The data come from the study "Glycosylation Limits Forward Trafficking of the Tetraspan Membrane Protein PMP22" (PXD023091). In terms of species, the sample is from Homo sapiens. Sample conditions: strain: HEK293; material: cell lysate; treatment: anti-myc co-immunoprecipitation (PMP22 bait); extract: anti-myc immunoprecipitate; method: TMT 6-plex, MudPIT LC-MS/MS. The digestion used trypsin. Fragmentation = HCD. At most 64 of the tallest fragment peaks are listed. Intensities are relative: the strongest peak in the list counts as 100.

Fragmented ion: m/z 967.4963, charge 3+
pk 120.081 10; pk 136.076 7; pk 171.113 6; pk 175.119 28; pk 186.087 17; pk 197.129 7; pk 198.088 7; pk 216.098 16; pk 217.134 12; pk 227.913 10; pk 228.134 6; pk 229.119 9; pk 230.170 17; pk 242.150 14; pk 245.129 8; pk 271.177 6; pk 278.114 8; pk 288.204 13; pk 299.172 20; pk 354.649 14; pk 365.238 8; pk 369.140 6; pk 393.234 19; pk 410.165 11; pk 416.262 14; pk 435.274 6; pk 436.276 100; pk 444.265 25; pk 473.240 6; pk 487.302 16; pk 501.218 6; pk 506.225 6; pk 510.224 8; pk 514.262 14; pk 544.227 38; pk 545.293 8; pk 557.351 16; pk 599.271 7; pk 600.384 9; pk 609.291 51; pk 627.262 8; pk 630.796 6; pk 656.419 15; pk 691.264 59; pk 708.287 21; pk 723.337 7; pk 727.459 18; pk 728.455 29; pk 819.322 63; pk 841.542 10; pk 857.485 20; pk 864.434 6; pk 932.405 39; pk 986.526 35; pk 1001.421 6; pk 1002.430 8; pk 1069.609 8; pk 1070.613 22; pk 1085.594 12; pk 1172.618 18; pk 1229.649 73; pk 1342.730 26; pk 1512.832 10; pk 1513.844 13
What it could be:
#1 [+229.1629]-YC[+47.9847]M[+15.9949]QLSQIQGLIGSVEEQLAQLR: 0.90
Elemental formula: C120[13C]4H207N32[15N]O42S2; Theoretical neutral mass: 2899.4622 Da; Precursor mass error: +1.7 ppm; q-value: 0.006; Taxon: Homo sapiens; Order not shown by the fragments: S6-Q9, G10-L11, E17-Q18
Peak labels:
175.119 y1
288.204 y2
416.262 y3
487.302 y4
600.384 y5
857.485 y7
986.526 y8
1085.594 y9
1172.618 y10
1229.649 y11
1342.730 y12
1512.832 y14
393.234 b1
544.227 b2
691.264 b3
819.322 b4
932.405 b5
271.177 y2-NH3
627.262 b3-CH4SO
1001.421 b6-H2O
365.238 a1
171.113 int GL
186.087 int QG
198.088 int SQ-H2O
216.098 int SQ
229.119 int VE
242.150 int QL
299.172 int IQG
136.076 immonium Y
230.170 tag ion
1513.844 y14 isotope